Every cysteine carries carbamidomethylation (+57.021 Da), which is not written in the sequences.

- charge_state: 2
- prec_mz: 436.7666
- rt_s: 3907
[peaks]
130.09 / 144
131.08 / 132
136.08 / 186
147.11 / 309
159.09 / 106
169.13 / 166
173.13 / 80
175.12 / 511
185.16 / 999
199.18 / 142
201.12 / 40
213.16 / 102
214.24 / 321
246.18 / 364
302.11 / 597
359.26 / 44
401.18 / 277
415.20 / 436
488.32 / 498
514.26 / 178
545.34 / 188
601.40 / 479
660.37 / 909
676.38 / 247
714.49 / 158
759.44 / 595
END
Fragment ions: y1 +K = 147.11, y2 +V = 246.18, y3 +L = 359.26, y4 +W = 545.34, y5 +N[Deamidated] = 660.37, y6 +V = 759.44, b2 +IV = 213.16, b4 +N[Deamidated]W = 514.26, y1-NH3 = 130.09, a2 = 185.16, N[Deamidated]W internal = 302.11, VN[Deamidated]W internal = 401.18, N[Deamidated]WL internal = 415.20, imm W = 159.09
Putative IDs:
* IVN[Deamidated]WLVK	near certain, 99%
Modifications: deamidation on N3
Molecular formula: C43H69N9O10
Theoretical neutral mass: 871.5167 Da
Mass error: +2.2 ppm
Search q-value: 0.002
Precursor neutral mass: 871.519 Da
Residues the ladder does not order: none

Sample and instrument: Dental calculus demineralized, proteins extracted with a modified SP3 protocol, digested and analysed by LC-MS/MS on a Thermo Q Exactive. Experimental condition: organism: Homo sapiens (ancient); material: dental calculus; extract: demineralized, SP3 protein extraction. Proteolytic enzyme: trypsin. Instrument used: Q Exactive.